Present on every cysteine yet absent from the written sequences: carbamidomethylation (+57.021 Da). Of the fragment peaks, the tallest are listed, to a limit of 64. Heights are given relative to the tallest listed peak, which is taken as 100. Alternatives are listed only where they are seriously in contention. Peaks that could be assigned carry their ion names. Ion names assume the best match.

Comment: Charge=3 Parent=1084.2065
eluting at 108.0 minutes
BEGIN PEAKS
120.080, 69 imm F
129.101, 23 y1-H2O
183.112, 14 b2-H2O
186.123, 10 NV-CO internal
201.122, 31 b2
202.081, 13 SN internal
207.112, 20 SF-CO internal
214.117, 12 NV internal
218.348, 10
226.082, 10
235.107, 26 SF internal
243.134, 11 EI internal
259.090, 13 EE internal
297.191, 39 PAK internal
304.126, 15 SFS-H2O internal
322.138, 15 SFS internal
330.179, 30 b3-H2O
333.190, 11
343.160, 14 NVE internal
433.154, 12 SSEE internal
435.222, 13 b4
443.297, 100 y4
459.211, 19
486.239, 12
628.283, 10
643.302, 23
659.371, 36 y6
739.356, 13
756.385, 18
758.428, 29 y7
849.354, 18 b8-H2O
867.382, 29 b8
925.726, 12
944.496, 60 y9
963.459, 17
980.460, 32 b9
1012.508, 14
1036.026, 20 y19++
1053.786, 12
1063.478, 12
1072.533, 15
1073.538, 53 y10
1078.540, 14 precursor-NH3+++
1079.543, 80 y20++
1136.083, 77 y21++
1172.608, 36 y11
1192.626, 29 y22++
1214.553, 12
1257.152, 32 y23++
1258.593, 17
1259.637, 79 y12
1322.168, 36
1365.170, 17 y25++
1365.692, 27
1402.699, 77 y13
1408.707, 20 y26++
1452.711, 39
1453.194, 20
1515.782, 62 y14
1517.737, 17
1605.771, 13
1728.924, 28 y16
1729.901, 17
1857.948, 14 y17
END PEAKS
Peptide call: LSFSSSEEIISNVENVLE(+14.02)SVEGEVSEPAKK
Certainty: 90%
Formula: C140H228N34O54 | Calculated mass: 3249.6140 Da

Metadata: The specimen is from Methanococcus maripaludis. Sample details: material: Strep-Tactin affinity-purified protein complexes. The digesting enzyme was trypsin. Instrument = Orbitrap Fusion Lumos.